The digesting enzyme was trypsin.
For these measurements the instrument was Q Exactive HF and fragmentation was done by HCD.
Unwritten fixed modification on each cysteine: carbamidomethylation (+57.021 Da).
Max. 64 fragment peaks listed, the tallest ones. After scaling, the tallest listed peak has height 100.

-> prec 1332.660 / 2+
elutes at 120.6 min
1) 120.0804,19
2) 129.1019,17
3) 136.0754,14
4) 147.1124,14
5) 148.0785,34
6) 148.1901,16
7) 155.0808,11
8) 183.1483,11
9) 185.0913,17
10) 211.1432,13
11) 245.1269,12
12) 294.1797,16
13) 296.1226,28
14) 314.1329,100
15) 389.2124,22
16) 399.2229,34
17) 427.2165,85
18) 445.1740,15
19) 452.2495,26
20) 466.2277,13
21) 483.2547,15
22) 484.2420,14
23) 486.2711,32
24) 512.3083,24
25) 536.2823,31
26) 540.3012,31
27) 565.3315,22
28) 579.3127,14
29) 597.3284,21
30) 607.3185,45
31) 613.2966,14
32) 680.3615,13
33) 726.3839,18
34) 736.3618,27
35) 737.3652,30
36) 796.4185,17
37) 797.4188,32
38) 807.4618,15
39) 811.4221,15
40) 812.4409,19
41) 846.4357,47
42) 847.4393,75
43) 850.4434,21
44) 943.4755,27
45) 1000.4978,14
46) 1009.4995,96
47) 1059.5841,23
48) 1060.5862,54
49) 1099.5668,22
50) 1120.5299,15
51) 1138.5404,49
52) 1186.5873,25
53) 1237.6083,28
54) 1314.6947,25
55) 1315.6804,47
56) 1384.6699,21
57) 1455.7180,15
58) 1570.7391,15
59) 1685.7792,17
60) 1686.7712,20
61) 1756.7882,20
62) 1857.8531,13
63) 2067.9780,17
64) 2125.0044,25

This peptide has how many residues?
It has 25 residues.

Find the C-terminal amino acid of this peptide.
K (lysine).

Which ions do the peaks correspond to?
* 120.08 = F immonium
* 129.10 = y1-H2O
* 147.11 = y1
* 155.08 = int GP
* 183.15 = int PL-CO
* 185.09 = b2
* 211.14 = int PL
* 294.18 = y2
* 296.12 = b3-H2O
* 314.13 = b3
* 399.22 = a4
* 427.22 = b4
* 445.17 = int PTMD
* 452.25 = y4
* 512.31 = a5
* 540.30 = b5
* 565.33 = y5
* 579.31 = b6-H2O
* 597.33 = b6
* 680.36 = y6
* 807.46 = b8
* 1009.50 = y9
* 1120.53 = y10-H2O
* 1138.54 = y10
* 1237.61 = y11
* 1384.67 = y12
* 1455.72 = y13
* 1570.74 = y14
* 1685.78 = y15
* 1686.77 = y15 isotope
* 1756.79 = y16
* 1857.85 = y17
* 2067.98 = y19
* 2125.00 = y20

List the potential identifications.
PSEILGPLTADDAFVEPTMDLSAFK
How sure: 0.98
Runners-up: none in contention